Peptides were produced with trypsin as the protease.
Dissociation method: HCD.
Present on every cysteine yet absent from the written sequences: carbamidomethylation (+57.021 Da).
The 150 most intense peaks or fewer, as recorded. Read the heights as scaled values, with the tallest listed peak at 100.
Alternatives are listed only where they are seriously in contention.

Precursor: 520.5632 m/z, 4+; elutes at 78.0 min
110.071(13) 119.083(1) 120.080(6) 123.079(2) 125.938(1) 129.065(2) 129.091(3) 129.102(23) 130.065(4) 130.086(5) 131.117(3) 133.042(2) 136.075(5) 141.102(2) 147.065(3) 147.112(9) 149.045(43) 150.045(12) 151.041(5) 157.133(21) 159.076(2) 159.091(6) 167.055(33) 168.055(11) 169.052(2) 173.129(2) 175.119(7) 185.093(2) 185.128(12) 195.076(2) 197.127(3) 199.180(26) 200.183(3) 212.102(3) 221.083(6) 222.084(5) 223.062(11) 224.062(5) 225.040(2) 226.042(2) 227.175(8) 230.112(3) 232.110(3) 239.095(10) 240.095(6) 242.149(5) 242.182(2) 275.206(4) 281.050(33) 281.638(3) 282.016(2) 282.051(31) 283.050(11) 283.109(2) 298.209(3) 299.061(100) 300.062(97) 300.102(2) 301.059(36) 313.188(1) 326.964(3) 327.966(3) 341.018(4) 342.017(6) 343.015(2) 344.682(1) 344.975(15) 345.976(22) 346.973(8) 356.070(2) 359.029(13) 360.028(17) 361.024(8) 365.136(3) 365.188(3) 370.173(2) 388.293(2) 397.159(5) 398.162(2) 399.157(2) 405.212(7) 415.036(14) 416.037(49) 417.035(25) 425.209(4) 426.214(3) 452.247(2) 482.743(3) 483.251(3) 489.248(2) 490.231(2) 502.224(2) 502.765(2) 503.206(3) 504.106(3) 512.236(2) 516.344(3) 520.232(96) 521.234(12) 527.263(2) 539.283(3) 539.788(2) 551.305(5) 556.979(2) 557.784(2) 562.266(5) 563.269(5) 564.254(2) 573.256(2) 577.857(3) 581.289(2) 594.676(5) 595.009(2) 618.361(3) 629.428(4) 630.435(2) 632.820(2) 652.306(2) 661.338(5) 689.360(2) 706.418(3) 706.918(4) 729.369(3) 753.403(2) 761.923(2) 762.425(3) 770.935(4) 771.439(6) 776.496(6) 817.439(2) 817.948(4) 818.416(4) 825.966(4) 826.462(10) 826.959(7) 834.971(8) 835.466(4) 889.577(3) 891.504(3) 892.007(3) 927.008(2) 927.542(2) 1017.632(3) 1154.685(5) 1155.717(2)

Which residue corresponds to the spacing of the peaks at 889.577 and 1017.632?
Subtraction gives 128.055, which matches the residue mass of glutamine (Q) (128.059).

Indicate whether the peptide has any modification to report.
Negative.

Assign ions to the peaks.
147.11: y1; 275.21: y2; 388.29: y3; 516.34: y4; 629.43: y5; 776.50: y6; 889.58: y7; 1017.63: y8; 1154.69: y9; 577.86: y9^2; 706.42: y11^2; 770.94: y12^2; 834.97: y13^2; 556.98: y13^3; 891.50: y14^2; 594.68: y14^3; 618.36: y15^3; 227.18: b2; 298.21: b3; 129.10: y1-H2O; 130.09: y1-NH3; 761.92: y12-H2O^2; 762.43: y12-NH3^2; 825.97: y13-H2O^2; 826.46: y13-NH3^2; 199.18: a2; 110.07: immonium H; 120.08: immonium F; 200.18: a2+i; 595.01: y14^3+i; 630.44: y5+i; 706.92: y11^2+i; 771.44: y12^2+i; 826.96: y13-NH3^2+i; 835.47: y13^2+i; 892.01: y14^2+i

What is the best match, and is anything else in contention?
LLALQEEKHQLFLQLKK
Match probability: 99%
Not ruled out: -

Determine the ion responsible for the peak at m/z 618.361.
The identity of the m/z 618.361 peak is y15^3: the last 15 residues (ALQEEKHQLFLQLKK), charge 3+.

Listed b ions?
b2 and b3.

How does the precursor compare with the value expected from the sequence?
The deviation from the calculated m/z of 520.5636 is -0.7 ppm.